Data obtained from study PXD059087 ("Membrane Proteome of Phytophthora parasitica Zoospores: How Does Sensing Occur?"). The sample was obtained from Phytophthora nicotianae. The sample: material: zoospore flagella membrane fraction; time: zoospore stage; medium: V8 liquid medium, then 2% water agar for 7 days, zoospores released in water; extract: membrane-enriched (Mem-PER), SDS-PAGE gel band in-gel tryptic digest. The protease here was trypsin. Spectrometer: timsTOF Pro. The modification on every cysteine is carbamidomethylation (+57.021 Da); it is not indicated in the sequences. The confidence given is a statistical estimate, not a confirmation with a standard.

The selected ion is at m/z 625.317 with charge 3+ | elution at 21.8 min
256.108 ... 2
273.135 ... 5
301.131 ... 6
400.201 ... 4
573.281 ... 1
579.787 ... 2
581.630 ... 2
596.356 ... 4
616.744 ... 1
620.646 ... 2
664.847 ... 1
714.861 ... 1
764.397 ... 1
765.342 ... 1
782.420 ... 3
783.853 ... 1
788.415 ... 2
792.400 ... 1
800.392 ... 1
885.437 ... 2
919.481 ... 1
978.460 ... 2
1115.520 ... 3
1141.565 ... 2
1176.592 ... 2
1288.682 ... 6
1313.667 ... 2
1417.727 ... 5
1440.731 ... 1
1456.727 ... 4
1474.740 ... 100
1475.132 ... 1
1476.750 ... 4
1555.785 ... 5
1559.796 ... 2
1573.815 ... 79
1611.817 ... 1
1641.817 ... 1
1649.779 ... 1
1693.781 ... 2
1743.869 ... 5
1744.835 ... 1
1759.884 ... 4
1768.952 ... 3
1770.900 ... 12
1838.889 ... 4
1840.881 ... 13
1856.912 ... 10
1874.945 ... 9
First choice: NWVGQ(deam)IQQHADVHVNK (moderate) / NWVGQIQ(deam)QHADVHVNK (very weak) / NWVGQIQQ(deam)HADVHVNK (very weak)
Organism: Phytophthora nicotianae
Neutral mass: 1872.929 Da
Peaks accounted for (best match):
596.356  y5
782.420  y7
919.481  y8
1288.682  y11
1417.727  y12
1474.740  y13
1573.815  y14
1759.884  y15
301.131  b2
400.201  b3
579.787  y10-NH3²⁺
1456.727  y13-H2O
573.281  b10-H2O²⁺
273.135  a2